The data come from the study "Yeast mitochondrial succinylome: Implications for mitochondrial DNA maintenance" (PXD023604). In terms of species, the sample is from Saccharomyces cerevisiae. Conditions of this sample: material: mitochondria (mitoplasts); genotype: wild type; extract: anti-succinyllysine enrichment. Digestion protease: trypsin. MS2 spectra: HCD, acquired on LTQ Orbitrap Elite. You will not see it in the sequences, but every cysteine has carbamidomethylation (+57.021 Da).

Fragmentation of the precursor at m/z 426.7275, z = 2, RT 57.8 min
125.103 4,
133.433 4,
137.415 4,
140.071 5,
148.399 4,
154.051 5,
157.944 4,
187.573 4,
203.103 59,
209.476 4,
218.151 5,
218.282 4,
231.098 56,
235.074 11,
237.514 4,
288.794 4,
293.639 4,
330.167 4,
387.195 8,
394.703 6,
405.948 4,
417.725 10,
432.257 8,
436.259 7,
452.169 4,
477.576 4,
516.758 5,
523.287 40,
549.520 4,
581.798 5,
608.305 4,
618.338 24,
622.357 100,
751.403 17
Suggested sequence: TEVSAFAK (confidence 99%)
Molecular formula: C38H61N9O13 | Explained intensity: 68% | Cleavages seen: 5 of 7 | From protein: Peroxiredoxin PRX1, mitochondrial (PRX1, P34227) | Protein positions: 93-100 | Species: Saccharomyces cerevisiae | Cleavage: one end was not made by the enzyme
Peak identities: 622.357 is y6+ | 203.103 is a2+ | 231.098 is b2+ | 523.287 is y5+ | 751.403 is y7+ | 417.725 is prec-H2O++ | 436.259 is y4+ | 218.151 is y2+ | 330.167 is b3+